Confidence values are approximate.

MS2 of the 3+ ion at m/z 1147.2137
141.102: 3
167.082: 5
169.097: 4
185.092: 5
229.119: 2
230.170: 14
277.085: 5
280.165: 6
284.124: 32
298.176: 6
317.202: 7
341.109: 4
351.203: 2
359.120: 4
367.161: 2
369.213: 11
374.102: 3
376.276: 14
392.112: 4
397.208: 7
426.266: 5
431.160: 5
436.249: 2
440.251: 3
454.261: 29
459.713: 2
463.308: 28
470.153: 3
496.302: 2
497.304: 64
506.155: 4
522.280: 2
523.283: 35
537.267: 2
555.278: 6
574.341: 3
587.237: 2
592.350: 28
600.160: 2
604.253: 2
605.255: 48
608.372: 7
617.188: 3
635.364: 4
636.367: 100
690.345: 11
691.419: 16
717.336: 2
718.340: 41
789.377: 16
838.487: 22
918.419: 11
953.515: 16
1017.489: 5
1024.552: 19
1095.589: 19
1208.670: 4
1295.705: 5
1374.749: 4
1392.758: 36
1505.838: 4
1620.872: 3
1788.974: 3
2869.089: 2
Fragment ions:
internal PA-CO	141.102
internal PS-H2O	167.082
internal PA	169.097
internal PS	185.092
internal EV	229.119
cleaved tag	230.170
internal EM(ox)	277.085
internal LPS-H2O	280.165
internal PAD	284.124
internal LPS	298.176
b1	317.202
internal END-H2O	341.109
internal END	359.120
internal PSLA	369.213
internal DEM(ox)-H2O	374.102
y1	376.276
internal DEM(ox)	392.112
internal PADL	397.208
a2	426.266
internal M(ox)PAD	431.160
b2-H2O	436.249
internal PSLAA	440.251
b2	454.261
b6++	459.713
y2	463.308
internal NDEM(ox)	506.155
internal PSLAAD	555.278
y3-H2O	574.341
y3	592.350
b3	605.255
a4	690.345
y4	691.419
b4	718.340
b5	789.377
y5	838.487
b6	918.419
y6	953.515
b7	1017.489
y7	1024.552
y8	1095.589
y9	1208.670
y10	1295.705
y11-H2O	1374.749
y11	1392.758
y12	1505.838
y13	1620.872
y15	1788.974
Assignment: (tmt)-SHC(triox)IAEVENDEM(ox)PADLPSLAADFVESK(tmt)
Chance of being right: 0.90
Could also be: none close
Elemental formula: C140[13C]8H233N33[15N]2O54S2 | Calculated monoisotopic mass: 3438.6213 Da | Share of listed intensity explained: 69% | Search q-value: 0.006 | Protein match: Albumin (ALB, P02768) | Location: 311-337 | Protein's organism: Homo sapiens | Precursor neutral mass: 3438.619 Da

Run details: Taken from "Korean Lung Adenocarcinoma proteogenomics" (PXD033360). The specimen is from Homo sapiens. The sample: material: lung tissue; clinical group: never-smoker lung adenocarcinoma without EGFR or ALK alteration; extract: tryptic peptides, high-pH reversed-phase fraction, global proteome; fraction: 13. Digestion of the proteins employed trypsin. Spectra were acquired by HCD fragmentation; the instrument was Q Exactive.